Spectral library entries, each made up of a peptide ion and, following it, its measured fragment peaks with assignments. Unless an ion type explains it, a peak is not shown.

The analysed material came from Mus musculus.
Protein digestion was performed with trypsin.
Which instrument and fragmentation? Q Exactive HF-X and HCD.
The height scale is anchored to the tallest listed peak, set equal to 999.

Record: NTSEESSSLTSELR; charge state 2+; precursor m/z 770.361
175.119 283 "y1", 188.103 612 "a2", 199.071 186 "b2-17", 216.098 999 "b2", 217.082 213 "SE internal", 285.119 166 "b3-18", 288.203 231 "y2", 346.125 159 "SEE internal",
414.161 186 "b4-18", 415.148 68 "b4-17", 417.245 78 "y3", 432.172 79 "b4", 504.277 247 "y4", 543.204 52 "b5-18", 561.214 52 "b5", 605.325 372 "y5",
630.239 26 "b6-18", 631.221 23 "b6-17", 718.408 201 "y6", 805.441 346 "y7", 892.473 470 "y8", 961.496 45 "y9-18", 979.505 718 "y9", 1090.539 82 "y10-18",
1108.547 561 "y10", 1219.584 56 "y11-18", 1237.590 314 "y11", 1306.614 48 "y12-18", 1324.624 539 "y12"
Reliability: very strong, 99%

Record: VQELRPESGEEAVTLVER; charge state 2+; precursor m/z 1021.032
175.119 999 "y1", 228.135 181 "b2", 287.136 116 "y2-17", 304.163 92 "y2", 357.178 203 "b3", 386.204 111 "y3-17", 403.232 58 "y3", 600.343 69 "y5-17",
609.336 94 "b5-17", 626.362 384 "b5", 663.324 114 "b12^2+", 754.375 161 "b14-18^2+", 763.375 96 "b14^2+", 787.469 222 "y7", 842.946 707 "y15^2+", 852.455 259 "b7",
916.499 125 "y8", 1012.524 543 "prec-17^2+", 1125.549 159 "b10", 1189.622 342 "y11", 1254.602 237 "b11", 1415.701 665 "y13", 1424.692 124 "b13", 1554.768 71 "y14-17",
1866.948 318 "b17"
Reliability: very strong, 99%

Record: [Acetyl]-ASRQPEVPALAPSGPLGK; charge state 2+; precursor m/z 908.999
129.103 439 "y1-18", 147.113 172 "y1", 155.082 174 "GP internal", 204.134 274 "y2", 211.144 137 "PL internal", 226.119 211 "QP internal", 268.167 123 "VPA internal", 340.161 123 "b3-17",
357.185 142 "b3", 414.271 219 "y4", 471.294 226 "y5", 485.245 130 "b4", 558.328 71 "y6", 655.378 999 "y7", 711.341 211 "b6", 726.416 297 "y8",
810.411 501 "b7", 1007.592 322 "y11", 1091.584 276 "b10", 1134.625 207 "a11", 1162.622 861 "b11", 1318.715 45 "a13", 1332.748 49 "y14", 1346.723 101 "b13",
1403.737 172 "b14", 1613.853 56 "b16"
Reliability: very strong, 99%